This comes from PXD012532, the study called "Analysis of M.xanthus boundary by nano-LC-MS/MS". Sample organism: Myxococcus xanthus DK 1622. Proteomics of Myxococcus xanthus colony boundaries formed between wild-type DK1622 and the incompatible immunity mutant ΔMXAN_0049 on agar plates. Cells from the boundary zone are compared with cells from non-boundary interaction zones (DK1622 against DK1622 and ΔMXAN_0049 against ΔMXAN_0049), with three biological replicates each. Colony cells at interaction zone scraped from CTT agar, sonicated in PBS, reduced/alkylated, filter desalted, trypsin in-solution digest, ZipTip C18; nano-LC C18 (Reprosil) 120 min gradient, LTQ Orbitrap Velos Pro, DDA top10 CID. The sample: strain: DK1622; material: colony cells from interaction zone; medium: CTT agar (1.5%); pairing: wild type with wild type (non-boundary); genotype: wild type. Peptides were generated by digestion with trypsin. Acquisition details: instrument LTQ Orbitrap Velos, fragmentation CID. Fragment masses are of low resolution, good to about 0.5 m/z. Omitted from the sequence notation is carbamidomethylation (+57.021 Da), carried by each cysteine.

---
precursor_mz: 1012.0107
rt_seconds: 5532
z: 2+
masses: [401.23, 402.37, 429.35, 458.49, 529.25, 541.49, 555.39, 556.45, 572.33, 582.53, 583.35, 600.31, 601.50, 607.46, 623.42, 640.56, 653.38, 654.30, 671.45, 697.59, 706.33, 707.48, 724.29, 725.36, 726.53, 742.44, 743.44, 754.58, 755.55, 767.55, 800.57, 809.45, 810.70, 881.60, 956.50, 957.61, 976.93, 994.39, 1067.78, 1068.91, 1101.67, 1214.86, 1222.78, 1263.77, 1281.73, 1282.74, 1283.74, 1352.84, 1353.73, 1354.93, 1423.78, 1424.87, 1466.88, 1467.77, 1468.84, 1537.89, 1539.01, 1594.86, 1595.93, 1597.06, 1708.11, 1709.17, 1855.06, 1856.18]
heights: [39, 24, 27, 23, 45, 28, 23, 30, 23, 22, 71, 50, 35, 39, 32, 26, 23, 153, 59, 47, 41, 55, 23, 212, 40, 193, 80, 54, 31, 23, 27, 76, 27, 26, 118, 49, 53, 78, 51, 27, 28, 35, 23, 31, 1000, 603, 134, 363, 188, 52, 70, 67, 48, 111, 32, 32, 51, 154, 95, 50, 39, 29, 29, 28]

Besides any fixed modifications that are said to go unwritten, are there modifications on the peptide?
None to report.

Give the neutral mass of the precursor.
2022.007 Da; that is (m/z − 1.00728) times 2.

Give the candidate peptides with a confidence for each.
- APFIGNAAPEVFGEESFLK - 99%

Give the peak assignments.
623.42 y5, 809.45 y7, 956.50 y8, 1281.73 y11, 1352.84 y12, 1423.78 y13, 1537.89 y14, 1594.86 y15, 1855.06 y17, 429.35 b4, 600.31 b6, 671.45 b7, 742.44 b8, 1067.78 b11, 1263.77 y11-H2O, 583.35 b6-NH3, 653.38 b7-H2O, 654.30 b7-NH3, 725.36 b8-NH3, 458.49 a5, 572.33 a6, 726.53 b8-NH3 13C, 743.44 b8 13C, 957.61 y8 13C, 1068.91 b11 13C, 1282.74 y11 13C, 1353.73 y12 13C, 1424.87 y13 13C, 1595.93 y15 13C, 1856.18 y17 13C

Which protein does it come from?
Type VI secretion protein (MXAN_4808, Q1D304), residues 189 to 207.